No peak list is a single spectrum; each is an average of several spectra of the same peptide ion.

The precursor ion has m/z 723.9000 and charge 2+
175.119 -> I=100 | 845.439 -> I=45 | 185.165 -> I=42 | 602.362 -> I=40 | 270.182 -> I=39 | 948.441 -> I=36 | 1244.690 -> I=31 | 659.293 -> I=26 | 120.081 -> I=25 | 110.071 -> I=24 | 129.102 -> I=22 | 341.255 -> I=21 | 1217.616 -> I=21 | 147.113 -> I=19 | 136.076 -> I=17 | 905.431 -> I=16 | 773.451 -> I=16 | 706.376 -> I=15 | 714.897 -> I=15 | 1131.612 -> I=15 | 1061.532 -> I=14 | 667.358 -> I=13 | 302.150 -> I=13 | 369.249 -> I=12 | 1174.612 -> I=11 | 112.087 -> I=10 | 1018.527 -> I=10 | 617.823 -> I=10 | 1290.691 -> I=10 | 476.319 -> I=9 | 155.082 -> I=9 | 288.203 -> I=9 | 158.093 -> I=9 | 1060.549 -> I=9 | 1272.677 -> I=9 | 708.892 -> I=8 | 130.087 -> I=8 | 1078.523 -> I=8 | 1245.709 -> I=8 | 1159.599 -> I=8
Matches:
1. LVGVIPEDQSVLR, carrying a sodium ion in place of a proton (+21.982 Da) at an undetermined site: 0.99
From protein: Septum site-determining protein MinD (minD, P0AEZ3)
Annotated peaks:
* 112.087 = imm. R-NH3
* 158.093 = y1-NH3
* 175.119 = y1
* 185.165 = a2
* 270.182 = b3
* 288.203 = y2
* 341.255 = a4
* 369.249 = b4
* 602.362 = y5
* 617.823 = y11++
* 667.358 = y12++
* 714.897 = precursor-H2O++
* 845.439 = b8
* 948.441 = y8-NH3
* 1061.532 = y9-NH3
* 1131.612 = a11
* 1159.599 = b11
* 1217.616 = y11-NH3
* 1244.690 = a12
* 1245.709 = a12 isotope
* 1272.677 = b12

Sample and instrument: The sample was sourced from Escherichia coli. The spectra were recorded with HCD fragmentation.